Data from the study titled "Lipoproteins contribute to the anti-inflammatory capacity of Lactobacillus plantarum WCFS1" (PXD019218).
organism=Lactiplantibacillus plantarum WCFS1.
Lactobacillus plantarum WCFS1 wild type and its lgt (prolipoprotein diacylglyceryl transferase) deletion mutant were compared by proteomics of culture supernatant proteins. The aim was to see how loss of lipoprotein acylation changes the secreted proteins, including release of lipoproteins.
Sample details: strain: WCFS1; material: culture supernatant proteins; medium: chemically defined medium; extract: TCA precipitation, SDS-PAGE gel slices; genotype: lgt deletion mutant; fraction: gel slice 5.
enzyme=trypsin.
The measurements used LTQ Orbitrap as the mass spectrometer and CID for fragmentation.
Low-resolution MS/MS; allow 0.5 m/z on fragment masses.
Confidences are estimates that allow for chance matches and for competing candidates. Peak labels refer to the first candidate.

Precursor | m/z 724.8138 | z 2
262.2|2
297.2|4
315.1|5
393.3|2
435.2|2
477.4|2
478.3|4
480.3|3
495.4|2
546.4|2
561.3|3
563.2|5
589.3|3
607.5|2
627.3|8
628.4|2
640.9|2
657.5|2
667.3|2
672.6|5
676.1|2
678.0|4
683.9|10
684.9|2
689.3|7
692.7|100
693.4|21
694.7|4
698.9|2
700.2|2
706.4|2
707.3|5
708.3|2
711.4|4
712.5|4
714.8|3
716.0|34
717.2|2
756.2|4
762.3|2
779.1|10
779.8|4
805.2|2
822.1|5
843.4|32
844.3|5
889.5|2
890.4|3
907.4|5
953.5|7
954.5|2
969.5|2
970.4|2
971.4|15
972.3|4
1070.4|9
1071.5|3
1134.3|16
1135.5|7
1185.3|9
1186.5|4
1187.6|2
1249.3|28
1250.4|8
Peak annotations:
262.2,y2
297.2,b3-H2O
315.1,b3
393.3,y3
478.3,b4
480.3,y4
589.3,b5-NH3
627.3,y5
628.4,y5 isotope
689.3,y11^2
693.4,b6
716.0,parent-H2O^2
756.2,y6
843.4,y7
844.3,y7 isotope
953.5,y8-H2O
971.4,y8
972.3,y8 isotope
1134.3,y9
1249.3,y10
1250.4,y10 isotope
What it could be:
* AKDYQSEM[Oxidation]SMSR - 0.95
Modifications: oxidation on M8
Molecular formula: C57H93N17O23S2
Cleavages seen: 10 of 11
From protein: Prophage P1 protein 5, superinfection exclusion (Cell surface N-anchored) (lp_0628, F9UL91)
Species: Lactiplantibacillus plantarum
Measured neutral mass: 1447.613 Da
Residues whose order the peaks leave open: S11-R12